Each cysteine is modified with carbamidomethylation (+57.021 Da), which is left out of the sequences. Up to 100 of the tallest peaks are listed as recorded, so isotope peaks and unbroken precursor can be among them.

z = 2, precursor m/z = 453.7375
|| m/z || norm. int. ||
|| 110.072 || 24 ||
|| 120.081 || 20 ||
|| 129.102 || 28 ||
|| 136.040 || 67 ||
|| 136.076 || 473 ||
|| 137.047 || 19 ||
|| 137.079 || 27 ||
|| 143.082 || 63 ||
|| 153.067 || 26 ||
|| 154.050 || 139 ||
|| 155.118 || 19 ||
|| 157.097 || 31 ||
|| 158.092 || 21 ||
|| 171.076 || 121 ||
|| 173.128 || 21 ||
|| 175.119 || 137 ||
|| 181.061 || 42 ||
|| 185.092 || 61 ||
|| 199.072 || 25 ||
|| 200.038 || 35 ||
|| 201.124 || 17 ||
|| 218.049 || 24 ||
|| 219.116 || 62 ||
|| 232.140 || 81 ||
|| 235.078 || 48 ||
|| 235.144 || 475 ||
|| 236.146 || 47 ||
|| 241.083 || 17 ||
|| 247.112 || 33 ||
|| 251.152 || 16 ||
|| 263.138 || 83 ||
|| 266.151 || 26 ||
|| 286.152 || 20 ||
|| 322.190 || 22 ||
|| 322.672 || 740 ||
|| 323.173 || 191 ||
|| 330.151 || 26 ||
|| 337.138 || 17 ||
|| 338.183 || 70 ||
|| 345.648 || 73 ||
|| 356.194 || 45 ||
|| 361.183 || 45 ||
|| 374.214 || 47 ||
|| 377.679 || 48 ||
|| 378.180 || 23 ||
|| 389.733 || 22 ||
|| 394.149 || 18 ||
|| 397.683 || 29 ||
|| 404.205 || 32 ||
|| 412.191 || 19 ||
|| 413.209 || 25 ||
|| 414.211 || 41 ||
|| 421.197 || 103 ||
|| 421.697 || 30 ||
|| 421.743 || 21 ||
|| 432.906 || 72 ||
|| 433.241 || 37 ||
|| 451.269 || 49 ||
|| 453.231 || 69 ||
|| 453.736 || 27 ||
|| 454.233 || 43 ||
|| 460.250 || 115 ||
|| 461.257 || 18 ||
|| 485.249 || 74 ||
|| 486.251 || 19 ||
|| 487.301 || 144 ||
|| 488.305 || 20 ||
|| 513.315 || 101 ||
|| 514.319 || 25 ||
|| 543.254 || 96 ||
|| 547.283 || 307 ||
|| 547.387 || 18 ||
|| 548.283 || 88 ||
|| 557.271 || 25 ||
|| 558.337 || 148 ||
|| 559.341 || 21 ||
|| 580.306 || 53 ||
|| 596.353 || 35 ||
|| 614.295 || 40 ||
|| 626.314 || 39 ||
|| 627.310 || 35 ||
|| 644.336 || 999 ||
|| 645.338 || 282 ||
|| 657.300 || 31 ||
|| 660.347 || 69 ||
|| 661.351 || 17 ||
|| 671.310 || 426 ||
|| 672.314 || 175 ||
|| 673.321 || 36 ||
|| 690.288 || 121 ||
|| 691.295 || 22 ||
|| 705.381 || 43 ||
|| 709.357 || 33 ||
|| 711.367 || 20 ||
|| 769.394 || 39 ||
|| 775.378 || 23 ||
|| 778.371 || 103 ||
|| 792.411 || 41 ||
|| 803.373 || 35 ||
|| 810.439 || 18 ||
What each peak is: y1 = 175.119, y2 = 232.140, y3 = 361.183, y4 = 460.250, y5 = 547.283, y6 = 644.336, y6++ = 322.672, y7++ = 404.205, b2 = 263.138, y1-NH3 = 158.092, a2 = 235.144, precursor++ = 453.736, internal PS-CO = 157.097, internal PS = 185.092, imm Y = 136.076, imm Y iso1 = 137.079, a2 iso1 = 236.146, y6++ iso1 = 323.173, y4 iso1 = 461.257, y5 iso1 = 548.283, y6 iso1 = 645.338
Candidates:
- VYPSVEGR - 99%
PTMs: none
Error: -0.3 ppm
Intensity explained: 52%
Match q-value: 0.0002
Order not shown by the fragments: none

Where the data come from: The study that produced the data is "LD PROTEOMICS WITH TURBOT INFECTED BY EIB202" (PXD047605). Sample source (organism): Scophthalmus maximus. Conditions of this sample: material: liver lipid droplets; time: 48 hours post-injection; treatment: PBS injection (control). The peptides come from proteins digested with trypsin. Note that the data were acquired on Q Exactive HF with HCD fragmentation.